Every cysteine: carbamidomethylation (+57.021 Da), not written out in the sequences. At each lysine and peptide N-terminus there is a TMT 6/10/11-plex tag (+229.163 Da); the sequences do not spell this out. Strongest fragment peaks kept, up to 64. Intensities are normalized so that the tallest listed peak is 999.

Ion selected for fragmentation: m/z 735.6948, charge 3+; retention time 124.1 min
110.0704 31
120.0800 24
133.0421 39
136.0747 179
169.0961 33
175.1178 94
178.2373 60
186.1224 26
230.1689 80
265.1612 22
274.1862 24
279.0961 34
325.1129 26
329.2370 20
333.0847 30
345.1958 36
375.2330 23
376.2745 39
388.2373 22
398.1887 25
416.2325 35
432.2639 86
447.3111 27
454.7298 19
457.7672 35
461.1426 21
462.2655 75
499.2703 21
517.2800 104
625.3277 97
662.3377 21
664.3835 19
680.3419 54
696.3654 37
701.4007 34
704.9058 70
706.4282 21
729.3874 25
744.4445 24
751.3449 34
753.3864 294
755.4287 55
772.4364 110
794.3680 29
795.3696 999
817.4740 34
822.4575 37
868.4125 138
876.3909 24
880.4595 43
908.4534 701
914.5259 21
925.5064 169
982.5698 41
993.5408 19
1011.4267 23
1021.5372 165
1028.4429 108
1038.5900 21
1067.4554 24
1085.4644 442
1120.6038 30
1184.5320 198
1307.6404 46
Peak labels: 175.1178 (y1 +R), 274.1862 (y2 +V), 375.2330 (y3 +T), 462.2655 (y4 +S), 625.3277 (y5 +Y), 696.3654 (y6 +A), 753.3864 (y7 +G), 868.4125 (y8 +D), 1028.4429 (y9 +C), 1085.4644 (y10 +G), 1184.5320 (y11 +V), 345.1958 (b1 +D), 416.2325 (b2 +A), 517.2800 (b3 +T), 680.3419 (b4 +Y), 795.3696 (b5 +D), 908.4534 (b6 +L), 1021.5372 (b7 +I), 1120.6038 (b8 +V), 1067.4554 (y10-H2O), 499.2703 (b3-H2O), 662.3377 (b4-H2O), 388.2373 (a2), 880.4595 (a6), 993.5408 (a7), 279.0961 (int YD), 333.0847 (int GCD), 133.0421 (C(cam) immonium), 136.0747 (Y immonium), 230.1689 (intact tag)
Sequences that fit:
* DATYDLIVGCDGAYSTVR 99%
Molecular formula: C92[13C]4H150N23[15N]O33S; Monoisotopic mass: 2204.0622 Da; Matched intensity: 76%; Cleavages seen: 17 of 17; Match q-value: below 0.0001; Source protein: Kynurenine 3-monooxygenase (KMO, A0ABI7WF44); Protein positions: 157-174

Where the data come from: The biological material was derived from Felis catus. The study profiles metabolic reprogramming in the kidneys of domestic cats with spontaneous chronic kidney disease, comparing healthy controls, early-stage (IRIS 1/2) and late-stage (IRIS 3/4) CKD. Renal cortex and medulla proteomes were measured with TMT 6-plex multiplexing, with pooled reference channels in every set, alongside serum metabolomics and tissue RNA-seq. The sample: material: kidney cortex. The peptides result from digestion with trypsin. The instrument in this experiment was Orbitrap Fusion Lumos.